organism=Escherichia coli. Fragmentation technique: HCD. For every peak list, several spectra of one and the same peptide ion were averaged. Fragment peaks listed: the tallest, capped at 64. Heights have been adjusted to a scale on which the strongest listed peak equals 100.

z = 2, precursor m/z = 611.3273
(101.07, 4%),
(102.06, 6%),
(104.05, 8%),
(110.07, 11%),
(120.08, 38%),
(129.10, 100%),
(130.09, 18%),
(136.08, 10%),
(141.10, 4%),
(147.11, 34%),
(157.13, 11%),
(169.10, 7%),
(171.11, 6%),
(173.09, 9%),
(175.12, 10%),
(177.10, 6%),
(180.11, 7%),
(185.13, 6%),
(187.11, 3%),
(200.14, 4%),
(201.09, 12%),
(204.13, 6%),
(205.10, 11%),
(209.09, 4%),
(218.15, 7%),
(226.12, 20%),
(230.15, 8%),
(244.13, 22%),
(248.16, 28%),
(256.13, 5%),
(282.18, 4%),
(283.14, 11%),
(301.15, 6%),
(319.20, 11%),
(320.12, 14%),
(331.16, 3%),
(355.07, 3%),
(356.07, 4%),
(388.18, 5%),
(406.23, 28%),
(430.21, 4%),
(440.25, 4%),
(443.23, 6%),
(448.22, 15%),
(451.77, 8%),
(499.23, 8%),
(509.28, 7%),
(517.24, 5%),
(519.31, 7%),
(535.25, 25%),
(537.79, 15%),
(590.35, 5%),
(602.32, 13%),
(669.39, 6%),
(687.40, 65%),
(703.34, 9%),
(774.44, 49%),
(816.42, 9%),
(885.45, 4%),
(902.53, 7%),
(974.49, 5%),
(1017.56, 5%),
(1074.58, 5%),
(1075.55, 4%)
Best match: FGDKSPAISATK (secure, 99%)
Mods: none
Theoretical neutral mass: 1220.6401 Da
Protein match: 3-oxoacyl-[acyl-carrier-protein] synthase 1 (fabB, P0A953)
Stretches of unproven order: none
Ion assignments:
ion	m/z
Imm-F	120.08
y1-H2O	129.10
y1-NH3	130.09
internal PA-CO	141.10
y1	147.11
internal AI-CO	157.13
internal PA	169.10
internal AT	173.09
a2	177.10
internal AI	185.13
b2	205.10
y2-H2O	230.15
internal DK	244.13
y2	248.16
internal SPA	256.13
internal PAI	282.18
internal GDK	301.15
y3	319.20
b3	320.12
internal DKS	331.16
internal GDKS	388.18
y4	406.23
b4-H2O	430.21
internal PAISA	440.25
b9-H2O++	443.23
b4	448.22
y9++	451.77
y10++	509.28
b5-H2O	517.24
y5	519.31
b5	535.25
y11++	537.79
y6	590.35
precursor-H2O++	602.32
y7-H2O	669.39
y7	687.40
b7	703.34
y8	774.44
b8	816.42
b9-H2O	885.45
y9	902.53
b10	974.49
y10	1017.56
y11	1074.58